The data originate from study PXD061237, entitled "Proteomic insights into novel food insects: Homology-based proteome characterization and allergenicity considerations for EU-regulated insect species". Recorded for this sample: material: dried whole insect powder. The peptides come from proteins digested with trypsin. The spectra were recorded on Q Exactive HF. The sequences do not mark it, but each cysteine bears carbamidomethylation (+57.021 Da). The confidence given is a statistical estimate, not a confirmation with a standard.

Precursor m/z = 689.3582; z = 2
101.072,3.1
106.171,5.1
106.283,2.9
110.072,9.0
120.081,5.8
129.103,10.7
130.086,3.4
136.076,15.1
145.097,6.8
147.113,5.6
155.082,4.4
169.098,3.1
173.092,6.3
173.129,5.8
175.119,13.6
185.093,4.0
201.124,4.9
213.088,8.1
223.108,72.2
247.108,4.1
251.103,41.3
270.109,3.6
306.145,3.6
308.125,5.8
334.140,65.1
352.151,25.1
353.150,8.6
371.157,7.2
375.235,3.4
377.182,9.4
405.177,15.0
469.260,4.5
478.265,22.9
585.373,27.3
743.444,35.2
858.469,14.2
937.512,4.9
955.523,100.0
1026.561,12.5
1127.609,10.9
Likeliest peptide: SYTAPDGTPISLR
Est. probability: 99%
Modifications: none
Precursor error: +6.0 ppm
Intensity explained: 87%
Bond coverage: 8 of 12
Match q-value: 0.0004
Observed mass: 1376.702 Da
Marked peaks:
m/z 136.076: imm Y
m/z 145.097: internal TA-CO
m/z 155.082: internal TA-H2O
m/z 169.098: internal AP
m/z 173.092: internal TA
m/z 173.129: internal IS-CO
m/z 175.119: y1
m/z 185.093: internal PD-CO
m/z 201.124: internal IS
m/z 213.088: internal PD
m/z 223.108: a2
m/z 251.103: b2
m/z 270.109: internal PDG
m/z 334.140: b3-H2O
m/z 352.151: b3
m/z 371.157: internal PDGT
m/z 375.235: y3
m/z 405.177: b4-H2O
m/z 469.260: y9-H2O++
m/z 478.265: y9++
m/z 585.373: y5
m/z 743.444: y7
m/z 858.469: y8
m/z 937.512: y9-H2O
m/z 955.523: y9
m/z 1026.561: y10
m/z 1127.609: y11